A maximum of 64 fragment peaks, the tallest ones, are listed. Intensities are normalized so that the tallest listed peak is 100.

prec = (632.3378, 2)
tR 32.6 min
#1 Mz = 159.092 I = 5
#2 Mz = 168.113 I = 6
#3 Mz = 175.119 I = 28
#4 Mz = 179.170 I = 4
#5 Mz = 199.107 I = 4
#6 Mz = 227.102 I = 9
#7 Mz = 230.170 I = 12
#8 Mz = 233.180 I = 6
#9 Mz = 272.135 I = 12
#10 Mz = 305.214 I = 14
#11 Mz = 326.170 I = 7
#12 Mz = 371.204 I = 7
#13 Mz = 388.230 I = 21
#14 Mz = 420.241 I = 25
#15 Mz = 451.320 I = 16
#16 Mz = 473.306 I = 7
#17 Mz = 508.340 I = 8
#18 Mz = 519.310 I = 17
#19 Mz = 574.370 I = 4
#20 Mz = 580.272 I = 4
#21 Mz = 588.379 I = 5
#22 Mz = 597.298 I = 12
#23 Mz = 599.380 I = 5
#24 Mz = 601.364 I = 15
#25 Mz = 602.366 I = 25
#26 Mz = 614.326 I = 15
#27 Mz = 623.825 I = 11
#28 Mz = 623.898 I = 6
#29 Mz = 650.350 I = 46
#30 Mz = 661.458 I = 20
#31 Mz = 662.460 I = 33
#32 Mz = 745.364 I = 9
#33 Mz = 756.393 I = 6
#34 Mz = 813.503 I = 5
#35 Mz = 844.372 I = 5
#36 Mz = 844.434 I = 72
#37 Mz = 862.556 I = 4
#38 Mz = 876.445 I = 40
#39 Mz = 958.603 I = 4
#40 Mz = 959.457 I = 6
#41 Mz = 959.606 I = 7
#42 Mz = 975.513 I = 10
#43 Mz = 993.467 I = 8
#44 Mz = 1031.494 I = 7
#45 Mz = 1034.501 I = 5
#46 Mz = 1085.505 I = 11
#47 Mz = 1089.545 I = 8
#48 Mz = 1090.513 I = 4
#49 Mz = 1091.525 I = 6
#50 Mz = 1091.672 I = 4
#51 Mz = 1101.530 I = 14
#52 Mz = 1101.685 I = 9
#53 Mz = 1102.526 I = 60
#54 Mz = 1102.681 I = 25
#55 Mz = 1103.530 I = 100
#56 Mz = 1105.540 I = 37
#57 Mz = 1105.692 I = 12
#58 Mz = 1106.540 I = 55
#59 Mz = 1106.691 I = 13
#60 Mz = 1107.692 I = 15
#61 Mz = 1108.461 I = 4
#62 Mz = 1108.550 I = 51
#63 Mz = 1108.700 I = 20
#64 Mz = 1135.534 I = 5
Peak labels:
175.119,y1+ +R
388.230,y3+ +VN
614.326,y5+ +PE
745.364,y6+ +M
844.434,y7+ +V
420.241,b1+ +(tmtpro)-D
519.310,b2+ +V
650.350,b3+ +M
876.445,b5+ +PE
975.513,b6+ +V
272.135,y2-NH3+
371.204,y3-NH3+
597.298,y5-NH3+
623.825,precursor-NH3++
326.170,int PEV
305.214,whole tag
Peptide call: (tmtpro)-DVMPEVNR
ID confidence: 99%
Runners-up: nothing close
Modified residues: a TMTpro tag on the N-terminus
Molecular formula: C47[13C]7H91N13[15N]2O17S
Theoretical neutral mass: 1262.6614 Da
Precursor error: -0.2 ppm
Explained intensity: 33%
Cleavages seen: 6 of 7
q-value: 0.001
Precursor neutral mass: 1262.661 Da
Order not fixed by the main ion series: P4-E5

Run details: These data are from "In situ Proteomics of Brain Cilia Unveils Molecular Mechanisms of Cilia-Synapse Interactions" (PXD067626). Sample origin: Mus musculus. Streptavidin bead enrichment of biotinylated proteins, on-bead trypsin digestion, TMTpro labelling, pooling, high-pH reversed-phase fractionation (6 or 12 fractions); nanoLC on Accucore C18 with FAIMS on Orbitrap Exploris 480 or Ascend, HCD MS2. The sample: extract: streptavidin-enriched biotinylated proteins; fraction: fraction 8. Peptides were generated by digestion with trypsin. Precursors were fragmented using HCD.